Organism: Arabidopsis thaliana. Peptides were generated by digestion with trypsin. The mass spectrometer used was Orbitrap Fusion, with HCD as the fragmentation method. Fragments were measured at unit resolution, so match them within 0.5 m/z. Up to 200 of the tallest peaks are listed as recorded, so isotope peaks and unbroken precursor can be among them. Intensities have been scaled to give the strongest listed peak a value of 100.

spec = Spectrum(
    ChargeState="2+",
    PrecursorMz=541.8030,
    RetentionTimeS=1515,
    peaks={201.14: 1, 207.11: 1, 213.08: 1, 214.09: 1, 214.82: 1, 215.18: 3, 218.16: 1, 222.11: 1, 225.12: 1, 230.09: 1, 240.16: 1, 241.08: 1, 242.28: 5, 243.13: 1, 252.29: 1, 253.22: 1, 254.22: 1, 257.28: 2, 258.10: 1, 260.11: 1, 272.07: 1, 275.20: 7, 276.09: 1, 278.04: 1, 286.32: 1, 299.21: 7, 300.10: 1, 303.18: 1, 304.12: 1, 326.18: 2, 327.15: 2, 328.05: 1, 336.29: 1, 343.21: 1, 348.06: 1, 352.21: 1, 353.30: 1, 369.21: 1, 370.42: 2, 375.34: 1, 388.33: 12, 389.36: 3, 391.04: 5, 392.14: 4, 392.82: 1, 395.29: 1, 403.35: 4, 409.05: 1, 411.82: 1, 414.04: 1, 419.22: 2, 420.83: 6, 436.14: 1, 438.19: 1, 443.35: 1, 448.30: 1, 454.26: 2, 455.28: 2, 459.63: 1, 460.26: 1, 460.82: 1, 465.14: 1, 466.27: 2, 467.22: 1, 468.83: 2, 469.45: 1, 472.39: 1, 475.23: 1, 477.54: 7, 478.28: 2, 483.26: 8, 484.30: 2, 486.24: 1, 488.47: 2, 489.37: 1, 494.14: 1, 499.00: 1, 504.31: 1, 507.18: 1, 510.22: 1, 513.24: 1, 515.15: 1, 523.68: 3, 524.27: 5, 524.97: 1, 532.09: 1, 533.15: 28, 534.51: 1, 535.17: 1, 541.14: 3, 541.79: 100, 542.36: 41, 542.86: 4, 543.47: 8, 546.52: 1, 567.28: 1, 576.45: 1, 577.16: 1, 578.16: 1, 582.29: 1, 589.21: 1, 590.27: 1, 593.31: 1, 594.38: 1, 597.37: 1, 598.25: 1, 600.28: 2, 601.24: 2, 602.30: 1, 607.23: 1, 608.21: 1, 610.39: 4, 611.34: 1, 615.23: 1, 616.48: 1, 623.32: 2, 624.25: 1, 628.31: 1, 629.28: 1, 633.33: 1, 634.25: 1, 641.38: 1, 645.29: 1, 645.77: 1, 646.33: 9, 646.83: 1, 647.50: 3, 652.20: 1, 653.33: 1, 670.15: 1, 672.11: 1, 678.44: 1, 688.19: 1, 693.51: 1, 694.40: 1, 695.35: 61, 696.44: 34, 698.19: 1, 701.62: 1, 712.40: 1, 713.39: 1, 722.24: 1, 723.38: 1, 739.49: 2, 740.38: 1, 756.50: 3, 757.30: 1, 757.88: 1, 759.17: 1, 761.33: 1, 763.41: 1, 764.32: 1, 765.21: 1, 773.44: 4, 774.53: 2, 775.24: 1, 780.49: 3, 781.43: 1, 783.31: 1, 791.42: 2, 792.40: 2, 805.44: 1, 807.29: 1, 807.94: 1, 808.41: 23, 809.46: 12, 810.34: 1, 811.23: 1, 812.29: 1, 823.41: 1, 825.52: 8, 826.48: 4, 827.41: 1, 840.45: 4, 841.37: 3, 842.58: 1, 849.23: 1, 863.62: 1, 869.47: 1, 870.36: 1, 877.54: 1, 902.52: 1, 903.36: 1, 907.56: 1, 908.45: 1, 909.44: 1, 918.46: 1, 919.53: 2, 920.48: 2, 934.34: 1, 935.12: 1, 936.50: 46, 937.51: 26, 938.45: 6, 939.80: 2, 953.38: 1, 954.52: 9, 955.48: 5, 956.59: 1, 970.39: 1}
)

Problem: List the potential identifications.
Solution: YYRPDLKK, probability 0.99

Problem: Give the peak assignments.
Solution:
275.20 y2
388.33 y3
756.50 y6
327.15 b2
483.26 b3
695.35 b5
808.41 b6
936.50 b7
257.28 y2-H2O
739.49 y6-NH3
466.27 b3-NH3
791.42 b6-NH3
299.21 a2
533.15 parent-H2O²⁺
389.36 y3 iso1
467.22 b3-NH3 iso1
484.30 b3 iso1
696.44 b5 iso1
809.46 b6 iso1
937.51 b7 iso1

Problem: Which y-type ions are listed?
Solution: y2, y3 and y6.

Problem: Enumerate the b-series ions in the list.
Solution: b2, b3, b5, b6 and b7.